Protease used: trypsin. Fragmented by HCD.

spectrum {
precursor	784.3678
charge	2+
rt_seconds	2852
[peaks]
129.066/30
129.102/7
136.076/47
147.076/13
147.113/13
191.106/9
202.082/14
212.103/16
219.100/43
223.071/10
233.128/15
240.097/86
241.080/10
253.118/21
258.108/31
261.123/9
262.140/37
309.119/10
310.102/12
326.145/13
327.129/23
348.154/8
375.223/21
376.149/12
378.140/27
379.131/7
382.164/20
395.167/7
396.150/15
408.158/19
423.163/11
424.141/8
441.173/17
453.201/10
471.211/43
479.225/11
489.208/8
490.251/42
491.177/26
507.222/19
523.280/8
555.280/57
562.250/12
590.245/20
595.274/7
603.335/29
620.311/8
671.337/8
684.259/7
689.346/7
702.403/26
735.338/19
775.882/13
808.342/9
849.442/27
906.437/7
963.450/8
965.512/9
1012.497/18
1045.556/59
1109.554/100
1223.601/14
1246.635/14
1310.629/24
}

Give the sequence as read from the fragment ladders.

Neutral mass 1566.721 Da (precursor m/z 784.3678, 2+).

y series read C-terminus first; origin at water plus a proton (19.018):
y1 147.113: +128.095 = K
y2 262.140: +115.027 = D
y3 375.223: +113.083 = L/I
y4 490.251: +115.028 = D
y5 603.335: +113.084 = L/I
y6 702.403: +99.068 = V
y7 849.442: +147.039 = M(+15.99)
y8 1012.497: +163.055 = Y
y9 1109.554: +97.057 = P
y10 1223.601: +114.047 = N
y11 1310.629: +87.028 = S
MH+ exceeds the last y ion by 257.10, corresponding to a gap, perhaps A + W, or C(+57.02) + P, or E + Q

From these steps alone: [gap 257.10]SNPYM[Oxidation]VLDLDK. Leu and Ile weigh the same, so both are written L.

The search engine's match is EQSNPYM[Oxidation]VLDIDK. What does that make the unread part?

EQ accounts for the 257.10 gap (calc. 257.101).
Peptide mass: 1566.724 Da (calculated).

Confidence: confident, 99%
Assigned peaks: y1-H2O = 129.10 | imm(Y) = 136.08 | y1 = 147.11 | SN internal = 202.08 | NP internal = 212.10 | PY-CO internal = 233.13 | b2-H2O = 240.10 | b2-NH3 = 241.08 | b2 = 258.11 | PY internal = 261.12 | y2 = 262.14 | b3-H2O = 327.13 | y3 = 375.22 | PYM[Oxidation] internal = 408.16 | b4-H2O = 441.17 | y4 = 490.25 | y9-CH4SO++ = 523.28 | y9++ = 555.28 | y5 = 603.34 | PYM[Oxidation]VL internal = 620.31 | y6 = 702.40 | PYM[Oxidation]VLD internal = 735.34 | y7 = 849.44 | y8 = 1012.50 | y9-CH4SO = 1045.56 | y9 = 1109.55 | y10 = 1223.60 | y11-CH4SO = 1246.64 | y11 = 1310.63